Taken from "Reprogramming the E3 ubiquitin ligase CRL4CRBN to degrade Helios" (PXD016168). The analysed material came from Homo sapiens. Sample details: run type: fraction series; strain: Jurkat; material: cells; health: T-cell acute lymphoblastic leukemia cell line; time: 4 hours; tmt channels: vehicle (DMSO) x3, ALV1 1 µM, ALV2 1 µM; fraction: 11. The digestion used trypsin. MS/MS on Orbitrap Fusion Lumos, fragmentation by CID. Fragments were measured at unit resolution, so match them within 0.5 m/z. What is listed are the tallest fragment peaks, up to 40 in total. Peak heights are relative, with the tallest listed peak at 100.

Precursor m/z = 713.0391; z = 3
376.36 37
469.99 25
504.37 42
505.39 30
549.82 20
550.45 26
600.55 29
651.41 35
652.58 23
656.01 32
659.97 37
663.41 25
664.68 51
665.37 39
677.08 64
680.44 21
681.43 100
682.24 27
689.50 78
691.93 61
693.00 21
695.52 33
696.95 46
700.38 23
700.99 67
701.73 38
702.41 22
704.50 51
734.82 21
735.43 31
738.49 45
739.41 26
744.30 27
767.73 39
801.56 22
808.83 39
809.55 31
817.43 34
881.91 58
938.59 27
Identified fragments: 376.36 = y1, 504.37 = y2, 651.41 = y3, 738.49 = y4, 809.55 = y5, 801.56 = b5, 549.82 = b7 2+, 700.38 = b10 2+, 744.30 = b11 2+, 817.43 = b12 2+, 881.91 = b13 2+, 734.82 = b11-H2O 2+, 469.99 = b6 2+ or y6 2+, 600.55 = y8 2+ or b8 2+, 938.59 = y6 or b6, 739.41 = y4 M+1
ID: [TMT6plex]-DLLTEHC[Carbamidomethyl]TEASFQK[TMT6plex] [very high]
Share of listed intensity explained: 33%
Bond coverage: 7 of 13
Species: Homo sapiens